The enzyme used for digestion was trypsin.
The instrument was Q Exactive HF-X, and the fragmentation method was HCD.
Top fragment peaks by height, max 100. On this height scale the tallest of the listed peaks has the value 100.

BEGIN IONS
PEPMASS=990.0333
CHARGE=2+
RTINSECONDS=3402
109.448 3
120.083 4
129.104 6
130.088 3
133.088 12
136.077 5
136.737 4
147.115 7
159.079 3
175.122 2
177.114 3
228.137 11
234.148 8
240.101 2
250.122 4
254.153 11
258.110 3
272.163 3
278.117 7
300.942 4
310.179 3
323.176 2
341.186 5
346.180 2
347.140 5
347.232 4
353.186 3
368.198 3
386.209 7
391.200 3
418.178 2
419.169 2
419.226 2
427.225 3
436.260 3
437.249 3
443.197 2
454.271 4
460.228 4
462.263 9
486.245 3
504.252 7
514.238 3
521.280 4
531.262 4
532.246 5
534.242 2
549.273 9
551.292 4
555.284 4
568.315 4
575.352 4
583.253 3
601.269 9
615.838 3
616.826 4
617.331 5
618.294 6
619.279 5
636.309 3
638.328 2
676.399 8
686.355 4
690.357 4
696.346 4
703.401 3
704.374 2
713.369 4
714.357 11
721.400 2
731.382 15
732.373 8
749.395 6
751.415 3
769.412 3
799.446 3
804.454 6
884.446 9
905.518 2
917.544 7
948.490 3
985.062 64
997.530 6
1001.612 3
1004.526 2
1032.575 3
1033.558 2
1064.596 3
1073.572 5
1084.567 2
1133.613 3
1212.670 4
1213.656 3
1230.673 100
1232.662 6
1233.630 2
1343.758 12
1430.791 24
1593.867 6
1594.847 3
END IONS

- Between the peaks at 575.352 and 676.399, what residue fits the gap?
  With a residue mass of 101.048, threonine (T) matches the gap of 101.047.

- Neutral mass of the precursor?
  Mass (neutral) 1978.052 Da, computed as (m/z − 1.00728) × 2.

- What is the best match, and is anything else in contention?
  GTLNYSLPTDIQTLDISK - 0.99

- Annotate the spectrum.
  147.115 -> y1, 234.148 -> y2, 347.232 -> y3, 462.263 -> y4, 575.352 -> y5, 676.399 -> y6, 804.454 -> y7, 917.544 -> y8, 1032.575 -> y9, 1133.613 -> y10, 1230.673 -> y11, 615.838 -> y11(2+), 1343.758 -> y12, 1430.791 -> y13, 1593.867 -> y14, 159.079 -> b2, 272.163 -> b3, 386.209 -> b4, 549.273 -> b5, 636.309 -> b6, 749.395 -> b7, 129.104 -> y1-18, 130.088 -> y1-17, 1212.670 -> y11-18, 1213.656 -> y11-17, 254.153 -> b3-18, 368.198 -> b4-18, 531.262 -> b5-18, 532.246 -> b5-17, 618.294 -> b6-18, 619.279 -> b6-17, 731.382 -> b7-18, 732.373 -> b7-17, 521.280 -> a5, 721.400 -> a7, 228.137 -> int LN, 250.122 -> int NY-28, 278.117 -> int NY, 391.200 -> int LNY, 427.225 -> int LPTD, 555.284 -> int PTDIQ, 136.077 -> immonium Y

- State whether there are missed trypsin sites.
  None.